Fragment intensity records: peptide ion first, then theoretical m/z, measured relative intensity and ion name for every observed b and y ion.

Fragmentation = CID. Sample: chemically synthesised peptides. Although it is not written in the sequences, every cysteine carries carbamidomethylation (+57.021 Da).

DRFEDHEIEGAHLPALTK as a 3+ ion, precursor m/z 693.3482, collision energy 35
248.160	106	y2
265.171	7	y5 2+
272.135	25	b2
332.140	36	b5 2+
361.245	85	y3
390.242	294	y7 2+
400.670	335	b6 2+
419.204	52	b3
425.761	51	y8 2+
432.282	35	y4
454.272	266	y9 2+
465.191	930	b7 2+
518.793	99	y10 2+
521.733	627	b8 2+
529.334	880	y5
548.246	238	b4
575.335	356	y11 2+
586.254	613	b9 2+
614.765	740	b10 2+
639.856	212	y12 2+
642.419	565	y6
650.284	754	b11 2+
663.273	999	b5
708.386	446	y13 2+
718.813	995	b12 2+
765.899	106	y14 2+
775.355	981	b13 2+
779.477	582	y7
800.332	243	b6
823.882	113	b14 2+
830.420	132	y15 2+
850.515	281	y8
859.400	524	b15 2+
903.955	188	y16 2+
907.536	667	y9
915.942	338	b16 2+
929.375	277	b7
966.466	373	b17 2+
1036.579	368	y10
1042.459	158	b8
1149.663	182	y11
1171.501	196	b9
1228.523	31	b10
1278.705	29	y12
1299.560	156	b11
1436.619	10	b12
1549.703	37	b13

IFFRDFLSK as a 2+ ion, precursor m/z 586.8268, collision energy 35
234.145	310	y2
261.160	70	b2
305.166	2	y5 2+
340.182	2	b5 2+
347.229	83	y3
383.216	5	y6 2+
408.228	10	b3
413.716	9	b6 2+
456.751	167	y7 2+
470.258	8	b7 2+
494.297	594	y4
513.774	31	b8 2+
530.285	333	y8 2+
564.329	84	b4
609.324	57	y5
679.356	828	b5
765.425	50	y6
826.425	218	b6
912.494	387	y7
939.509	999	b7
1026.541	526	b8
1059.562	70	y8

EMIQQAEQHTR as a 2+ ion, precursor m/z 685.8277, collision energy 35
261.090	248	b2
276.167	222	y2
371.186	30	y6 2+
374.174	64	b3
413.226	423	y3
435.215	30	y7 2+
499.244	188	y8 2+
502.233	67	b4
541.284	579	y4
548.248	8	b9 2+
555.786	849	y9 2+
621.306	358	y10 2+
630.292	108	b5
670.327	617	y5
701.329	61	b6
741.364	999	y6
830.371	130	b7
869.422	951	y7
958.430	109	b8
997.481	578	y8
1095.489	208	b9
1110.565	180	y9
1196.536	172	b10
1241.606	6	y10

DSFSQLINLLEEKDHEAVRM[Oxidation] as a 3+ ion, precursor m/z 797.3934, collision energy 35
311.155	4	y5 2+
322.154	20	y2
350.135	16	b3
379.684	27	y6 2+
421.223	10	y3
437.167	46	b4
437.198	46	y7 2+
492.260	42	y4
501.245	29	y8 2+
565.225	67	b5
565.767	67	y9 2+
621.302	93	y5
630.288	116	y10 2+
678.309	109	b6
686.830	87	y11 2+
743.372	78	y12 2+
758.361	86	y6
759.396	218	b13 2+
791.393	1	b7
800.393	56	y13 2+
856.935	999	y14 2+
873.388	53	y7
885.439	32	b15 2+
905.436	38	b8
913.477	441	y15 2+
949.960	24	b16 2+
977.507	428	y16 2+
985.479	12	b17 2+
1001.483	27	y8
1018.520	29	b9
1021.023	945	y17 2+
1035.013	8	b18 2+
1094.557	184	y18 2+
1113.063	16	b19 2+
1130.526	20	y9
1131.604	27	b10
1138.073	1	y19 2+
1259.568	12	y10
1260.647	15	b11
1372.653	7	y11
1389.690	5	b12
1485.737	2	y12
1517.785	1	b13
1599.780	1	y13
1632.812	8	b14

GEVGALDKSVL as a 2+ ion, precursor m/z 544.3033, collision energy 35
187.071	39	b2
231.170	46	y2
281.166	3	y5 2+
286.140	81	b3
318.202	14	y3
343.161	17	b4
373.226	23	y7 2+
414.198	104	b5
429.222	51	b9 2+
446.297	34	y4
451.271	87	y9 2+
478.756	999	b10 2+
515.793	14	y10 2+
527.282	145	b6
561.324	91	y5
642.309	26	b7
674.408	91	y6
745.445	20	y7
770.404	39	b8
802.467	102	y8
857.436	150	b9
901.535	22	y9
956.505	585	b10

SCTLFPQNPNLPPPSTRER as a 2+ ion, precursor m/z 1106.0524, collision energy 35
349.118	56	b3
460.263	22	y3
462.202	56	b4
561.310	53	y4
609.270	136	b5
632.344	104	y11 2+
648.342	72	y5
689.365	131	y12 2+
706.323	70	b6
745.395	35	y6
753.395	20	y13 2+
801.921	671	y14 2+
834.381	121	b7
842.448	110	y7
875.455	354	y15 2+
931.997	286	y16 2+
939.501	999	y8
948.424	159	b8
954.475	12	b17 2+
982.521	192	y17 2+
1018.997	12	b18 2+
1045.477	107	b9
1052.585	513	y9
1062.536	301	y18 2+
1159.520	58	b10
1166.628	38	y10
1263.680	374	y11
1272.604	164	b11
1369.657	45	b12
1377.723	43	y12
1466.710	18	b13
1505.782	31	y13
1602.835	112	y14
1650.794	14	b15
1749.903	38	y15
1862.987	7	y16
1907.943	69	b17
1964.035	26	y17

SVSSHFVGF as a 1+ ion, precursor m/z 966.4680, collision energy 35
322.176	1	y3
361.172	1	b4
469.245	9	y4
498.231	110	b5
606.303	71	y5
645.299	609	b6
693.336	54	y6
744.367	999	b7
780.367	117	y7
801.389	308	b8
879.436	2	y8

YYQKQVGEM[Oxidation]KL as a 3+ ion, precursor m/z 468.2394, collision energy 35
132.102	3	y1
204.120	1	y3 2+
260.197	13	y2
268.641	6	y4 2+
292.147	9	b4 2+
297.152	55	y5 2+
327.134	261	b2
346.686	77	y6 2+
356.177	66	b5 2+
405.711	163	b6 2+
407.232	85	y3
410.715	25	y7 2+
434.222	56	b7 2+
455.193	57	b3
474.763	49	y8 2+
498.743	50	b8 2+
536.275	68	y4
538.792	999	y9 2+
572.261	7	b9 2+
583.287	48	b4
593.296	512	y5
620.324	367	y10 2+
636.308	85	b10 2+
692.365	78	y6
711.346	87	b5
810.414	31	b6
820.423	12	y7
867.436	4	b7
948.518	2	y8
996.479	2	b8
1143.514	1	b9

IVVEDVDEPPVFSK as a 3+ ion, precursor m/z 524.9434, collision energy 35
191.110	7	y3 2+
213.160	124	b2
234.145	11	y2
289.171	23	y5 2+
312.228	53	b3
337.697	739	y6 2+
381.213	50	y3
402.219	52	y7 2+
441.271	110	b4
459.732	283	y8 2+
480.282	63	y4
509.266	123	y9 2+
556.298	200	b5
566.780	29	y10 2+
577.334	254	y5
631.301	58	y11 2+
655.366	339	b6
674.387	813	y6
680.835	999	y12 2+
770.393	314	b7
803.430	108	y7
899.436	322	b8
918.457	97	y8
996.488	4	b9
1017.525	3	y9
1132.552	4	y10
1192.610	1	b11

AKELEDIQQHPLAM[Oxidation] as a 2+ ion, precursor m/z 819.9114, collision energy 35
237.090	24	y2
329.182	58	b3
350.174	22	y3
400.213	9	b7 2+
442.266	74	b4
447.227	465	y4
464.243	10	b8 2+
477.247	2	y8 2+
528.272	31	b9 2+
571.309	151	b5
584.286	170	y5
596.801	69	b10 2+
599.282	11	y10 2+
645.328	50	b11 2+
686.336	264	b6
701.870	462	b12 2+
712.345	112	y6
720.345	44	y12 2+
737.388	999	b13 2+
784.393	53	y13 2+
799.420	322	b7
840.403	168	y7
927.478	156	b8
953.487	291	y8
1055.537	223	b9
1068.514	367	y9
1192.596	790	b10
1197.557	199	y10
1289.648	12	b11
1310.641	159	y11
1402.733	73	b12
1439.683	127	y12
1473.770	22	b13

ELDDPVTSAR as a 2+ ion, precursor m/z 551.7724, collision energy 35
175.119	54	y1
243.134	52	b2
246.156	134	y2
267.156	1	y5 2+
315.682	253	y6 2+
333.188	487	y3
358.161	19	b3
373.196	52	y7 2+
430.709	66	y8 2+
434.236	847	y4
473.188	74	b4
487.251	14	y9 2+
570.241	1	b5
630.357	999	y6
669.309	31	b6
745.384	145	y7
770.357	32	b7
857.389	8	b8
860.411	264	y8
928.426	11	b9
973.495	1	y9

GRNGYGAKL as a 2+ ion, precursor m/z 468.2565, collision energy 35
132.102	1	y1
214.130	11	b2
260.197	104	y2
276.163	1	y5 2+
328.173	11	b3
331.234	15	y3
338.662	7	b7 2+
361.695	1	y7 2+
385.194	24	b4
388.255	22	y4
402.709	101	b8 2+
439.746	21	y8 2+
548.258	72	b5
551.319	4	y5
605.279	89	b6
608.340	10	y6
676.316	999	b7
722.383	12	y7
804.411	82	b8

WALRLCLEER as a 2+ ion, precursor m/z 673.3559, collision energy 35
258.124	44	b2
304.162	504	y2
320.700	2	b5 2+
371.208	13	b3
410.205	7	y6 2+
433.204	23	y3
457.257	15	b7 2+
488.256	19	y7 2+
521.779	14	b8 2+
527.309	100	b4
544.798	29	y8 2+
546.288	46	y4
580.316	29	y9 2+
586.300	21	b9 2+
640.393	83	b5
706.319	84	y5
800.424	36	b6
819.403	189	y6
913.508	85	b7
975.504	5	y7
1042.550	999	b8
1088.588	2	y8
1171.593	336	b9

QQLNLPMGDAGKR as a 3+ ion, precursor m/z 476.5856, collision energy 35
175.119	97	y1
180.621	5	y3 2+
216.140	44	y4 2+
257.124	23	b2
273.653	16	y5 2+
302.164	86	y6 2+
303.214	78	y2
360.235	54	y3
367.684	74	y7 2+
370.208	61	b3
416.211	999	y8 2+
431.272	85	y4
472.753	3	y9 2+
484.251	36	b4
529.774	398	y10 2+
546.299	122	y5
586.316	429	y11 2+
597.336	466	b5
603.321	88	y6
627.319	222	b12 2+
650.346	232	y12 2+
694.388	12	b6
734.361	84	y7
825.429	18	b7
831.414	28	y8
882.450	2	b8
944.498	6	y9
1068.514	1	b10